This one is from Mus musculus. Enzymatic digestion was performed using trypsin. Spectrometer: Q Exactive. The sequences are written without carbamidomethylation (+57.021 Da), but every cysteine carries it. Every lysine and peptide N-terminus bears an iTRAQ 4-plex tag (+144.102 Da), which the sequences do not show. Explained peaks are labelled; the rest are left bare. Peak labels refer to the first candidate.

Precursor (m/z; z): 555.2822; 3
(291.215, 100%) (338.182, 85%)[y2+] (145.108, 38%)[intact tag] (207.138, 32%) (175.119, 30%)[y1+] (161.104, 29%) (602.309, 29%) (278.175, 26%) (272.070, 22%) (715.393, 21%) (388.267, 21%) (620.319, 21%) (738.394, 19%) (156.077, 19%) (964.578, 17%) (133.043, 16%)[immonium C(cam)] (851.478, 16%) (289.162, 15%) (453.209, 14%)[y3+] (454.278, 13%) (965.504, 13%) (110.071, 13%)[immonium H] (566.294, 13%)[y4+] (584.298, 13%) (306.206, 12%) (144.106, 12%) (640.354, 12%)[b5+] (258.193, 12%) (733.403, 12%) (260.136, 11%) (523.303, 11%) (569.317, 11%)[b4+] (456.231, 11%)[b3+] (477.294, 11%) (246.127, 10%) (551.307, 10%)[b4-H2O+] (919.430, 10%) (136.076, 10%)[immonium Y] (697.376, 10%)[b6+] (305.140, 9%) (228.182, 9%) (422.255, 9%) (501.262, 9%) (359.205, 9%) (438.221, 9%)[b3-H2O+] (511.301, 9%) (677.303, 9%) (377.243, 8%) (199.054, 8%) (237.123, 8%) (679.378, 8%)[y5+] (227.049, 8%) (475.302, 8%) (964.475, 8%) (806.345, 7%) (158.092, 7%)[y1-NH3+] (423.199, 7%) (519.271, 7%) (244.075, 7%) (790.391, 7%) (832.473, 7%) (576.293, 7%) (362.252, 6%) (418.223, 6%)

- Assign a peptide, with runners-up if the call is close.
  1. HSSLAGCQIIN[Deamidated]YR (prob. 99%)

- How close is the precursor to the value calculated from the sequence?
  Theoretical m/z 555.2829; mass error -1.3 ppm.

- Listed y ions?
  y1, y2, y3, y4 and y5.

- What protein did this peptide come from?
  Clathrin heavy chain 1 (Cltc, Q68FD5), residues 145 to 157 (shared; other genes: 1).

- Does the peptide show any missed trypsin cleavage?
  No.